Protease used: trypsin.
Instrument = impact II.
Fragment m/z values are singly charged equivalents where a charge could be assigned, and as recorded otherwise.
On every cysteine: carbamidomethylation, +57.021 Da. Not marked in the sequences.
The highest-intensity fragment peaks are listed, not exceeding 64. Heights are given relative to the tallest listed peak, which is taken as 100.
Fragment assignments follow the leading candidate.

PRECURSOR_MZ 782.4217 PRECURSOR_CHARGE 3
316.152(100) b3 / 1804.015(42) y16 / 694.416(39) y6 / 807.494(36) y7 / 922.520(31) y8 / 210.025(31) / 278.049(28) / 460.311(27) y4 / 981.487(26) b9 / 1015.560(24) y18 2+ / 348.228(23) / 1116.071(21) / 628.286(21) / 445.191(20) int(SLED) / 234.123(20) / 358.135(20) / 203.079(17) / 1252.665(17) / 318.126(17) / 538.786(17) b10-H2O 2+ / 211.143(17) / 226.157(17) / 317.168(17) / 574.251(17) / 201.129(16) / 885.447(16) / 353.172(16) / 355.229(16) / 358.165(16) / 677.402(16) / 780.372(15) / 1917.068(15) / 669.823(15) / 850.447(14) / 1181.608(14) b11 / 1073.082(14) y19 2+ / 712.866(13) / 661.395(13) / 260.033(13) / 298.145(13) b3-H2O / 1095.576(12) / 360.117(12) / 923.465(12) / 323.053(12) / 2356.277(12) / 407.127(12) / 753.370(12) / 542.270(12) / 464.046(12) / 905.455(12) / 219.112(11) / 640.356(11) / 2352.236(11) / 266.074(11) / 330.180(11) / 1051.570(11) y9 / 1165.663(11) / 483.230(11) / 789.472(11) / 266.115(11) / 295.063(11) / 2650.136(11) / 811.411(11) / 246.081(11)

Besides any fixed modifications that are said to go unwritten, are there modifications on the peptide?
None.

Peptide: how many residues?
Residues: 21.

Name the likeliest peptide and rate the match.
TVDPEPKDVLSLEDLSFLLSK [0.99]

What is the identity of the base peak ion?
You are looking at b3 at m/z 316.152, which corresponds to the first 3 residues (TVD), charge 1+.

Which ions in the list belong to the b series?
b3, b9 and b11.